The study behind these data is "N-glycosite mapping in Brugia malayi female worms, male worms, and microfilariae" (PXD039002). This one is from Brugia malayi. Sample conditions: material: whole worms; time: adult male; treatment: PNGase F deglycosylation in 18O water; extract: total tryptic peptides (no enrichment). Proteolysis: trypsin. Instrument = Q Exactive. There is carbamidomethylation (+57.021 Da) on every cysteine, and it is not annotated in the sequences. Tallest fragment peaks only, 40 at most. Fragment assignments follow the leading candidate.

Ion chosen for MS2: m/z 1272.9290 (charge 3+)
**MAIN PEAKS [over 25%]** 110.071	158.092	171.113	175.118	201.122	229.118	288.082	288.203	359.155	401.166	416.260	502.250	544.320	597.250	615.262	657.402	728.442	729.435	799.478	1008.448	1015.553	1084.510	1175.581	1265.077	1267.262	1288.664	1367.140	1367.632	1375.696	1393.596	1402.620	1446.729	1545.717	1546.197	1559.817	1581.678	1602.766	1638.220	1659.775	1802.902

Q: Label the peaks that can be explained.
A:
  110.071 imm. H
  158.092 y1-NH3
  171.113 b2
  175.118 y1
  201.122 int SL
  229.118 int DL
  288.082 int GDD
  288.203 y2
  359.155 int SEAA
  401.166 b4
  416.260 y3
  544.320 y4
  597.250 b6-H2O
  615.262 b6
  657.402 y5
  728.442 y6
  799.478 y7
  1015.553 y9
  1084.510 b10
  1175.581 y10
  1267.262 precursor-NH3³⁺
  1288.664 y11
  1367.140 y25²⁺
  1367.632 y25²⁺+i
  1375.696 y12
  1446.729 y13
  1559.817 y14
  1802.902 y17

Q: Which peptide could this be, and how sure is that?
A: LGDDVDLEQVANECHGYVGADLASLCSEAALQQIR
P(correct): 99%
Runners-up: none

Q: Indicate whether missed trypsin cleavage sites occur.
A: It has none.

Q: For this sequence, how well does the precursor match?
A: From the calculated m/z, 1272.9316, an error of -2.1 ppm follows.

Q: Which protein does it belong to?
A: vesicle-fusing ATPase (Bm1994, A0A0J9XXY9), residues 396 to 430.

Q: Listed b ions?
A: b2, b4, b6 and b10.